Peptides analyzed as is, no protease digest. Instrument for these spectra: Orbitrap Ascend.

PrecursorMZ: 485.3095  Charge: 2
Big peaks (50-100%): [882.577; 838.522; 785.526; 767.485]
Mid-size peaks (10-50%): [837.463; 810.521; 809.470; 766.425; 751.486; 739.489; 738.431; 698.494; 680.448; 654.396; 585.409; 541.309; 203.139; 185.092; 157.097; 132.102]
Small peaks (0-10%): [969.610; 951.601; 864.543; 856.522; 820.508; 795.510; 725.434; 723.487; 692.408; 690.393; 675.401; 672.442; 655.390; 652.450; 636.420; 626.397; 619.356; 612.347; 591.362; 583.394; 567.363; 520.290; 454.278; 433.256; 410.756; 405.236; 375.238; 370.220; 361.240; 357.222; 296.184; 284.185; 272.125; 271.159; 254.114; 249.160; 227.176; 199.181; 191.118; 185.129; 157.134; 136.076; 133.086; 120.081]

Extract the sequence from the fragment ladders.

With a charge of 2+, the precursor at m/z 485.3095 amounts to 968.604 Da as a neutral molecule.

y series, read from the C-terminus, beginning at water plus a proton (19.018):
y1 132.102: +113.084 = L/I
y2 203.139: +71.037 = A
y 585.409: +382.270 = an unread stretch
y 698.494: +113.085 = L/I
y 785.526: +87.032 = S
y 882.577: +97.051 = P
Final y -> MH+: 87.03 = S

b ions: N-terminus first, starting mass one proton (1.007):
b2 185.092: +184.085 = a gap, perhaps P + S
b3 272.125: +87.033 = S
b5 541.309: +269.184 = a gap, perhaps L/I + R
b6 654.396: +113.087 = L/I
b7 767.485: +113.089 = L/I
b8 838.522: +71.037 = A
Last b ion to whole peptide (MH+, less water): 113.08 = L/I

Between the cleavages of b 541.309 and y 585.409, by the precursor mass: 156.10 = R

The peptide SPSLRILAI is the match, with a theoretical mass of 968.602 Da. These steps cannot tell L from I.

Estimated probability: 0.99
Assigned peaks: y1+ = 132.102 | y2+ = 203.139 | y5+ = 585.409 | y6+ = 698.494 | y7+ = 785.526 | y8+ = 882.577 | b2+ = 185.092 | b3+ = 272.125 | b5+ = 541.309 | b5++ = 271.159 | b6+ = 654.396 | b7+ = 767.485 | b8+ = 838.522 | y2-H2O+ = 185.129 | b3-H2O+ = 254.114 | b7-H2O++ = 375.238 | b8-H2O+ = 820.508 | b8-H2O++ = 410.756 | a2+ = 157.097 | a6+ = 626.397 | a7+ = 739.489 | a8+ = 810.521 | precursor+ = 969.610 | IL-CO internal = 199.181 | IL internal = 227.176 | SLR internal = 357.222 | PSLR internal = 454.278 | PSLRI internal = 567.363 | PSLRIL internal = 680.448